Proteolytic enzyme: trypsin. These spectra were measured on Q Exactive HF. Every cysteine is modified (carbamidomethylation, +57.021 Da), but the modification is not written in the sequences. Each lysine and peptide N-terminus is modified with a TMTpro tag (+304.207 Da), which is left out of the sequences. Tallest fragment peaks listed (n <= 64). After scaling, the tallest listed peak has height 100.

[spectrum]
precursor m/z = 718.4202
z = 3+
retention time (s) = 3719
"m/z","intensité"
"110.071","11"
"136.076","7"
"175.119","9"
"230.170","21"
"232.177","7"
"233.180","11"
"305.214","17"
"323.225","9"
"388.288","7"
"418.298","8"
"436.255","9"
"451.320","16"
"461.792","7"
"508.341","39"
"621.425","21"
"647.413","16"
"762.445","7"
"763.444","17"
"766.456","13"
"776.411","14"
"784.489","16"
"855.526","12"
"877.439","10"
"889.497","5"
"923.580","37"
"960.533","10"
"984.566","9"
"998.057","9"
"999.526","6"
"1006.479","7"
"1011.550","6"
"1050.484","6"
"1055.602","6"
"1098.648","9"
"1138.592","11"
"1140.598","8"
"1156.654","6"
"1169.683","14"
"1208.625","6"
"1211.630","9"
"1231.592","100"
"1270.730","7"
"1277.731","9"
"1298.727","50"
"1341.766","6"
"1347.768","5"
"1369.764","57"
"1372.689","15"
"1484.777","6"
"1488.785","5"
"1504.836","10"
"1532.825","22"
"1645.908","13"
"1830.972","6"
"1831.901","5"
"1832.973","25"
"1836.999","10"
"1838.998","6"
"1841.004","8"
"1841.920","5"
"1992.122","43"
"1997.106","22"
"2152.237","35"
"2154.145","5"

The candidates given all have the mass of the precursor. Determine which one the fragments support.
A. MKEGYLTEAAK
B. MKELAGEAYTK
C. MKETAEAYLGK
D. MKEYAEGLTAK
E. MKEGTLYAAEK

C, i.e. MKETAEAYLGK.

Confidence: very strong
Matched peaks: 1369.764 is b7, 1298.727 is b6, 508.341 is y2, 1532.825 is b8, 621.425 is y3, 305.214 is whole tag, 784.489 is y4, 451.320 is y1, 1169.683 is b5, 1645.908 is b9, 855.526 is y5, 1504.836 is a8, 984.566 is y6, 1098.648 is b4, 436.255 is b1, 1270.730 is a6, 136.076 is Y immonium, 1055.602 is y7, 1341.766 is a7, 1156.654 is y8
Apparently also in the isolation window: KADPQEAINCLMR (3+, m/z 718.73): 175.119 is y1, 877.439 is y7, 923.580 is b3, 1006.479 is y8, 1231.592 is y10, 1277.731 is b6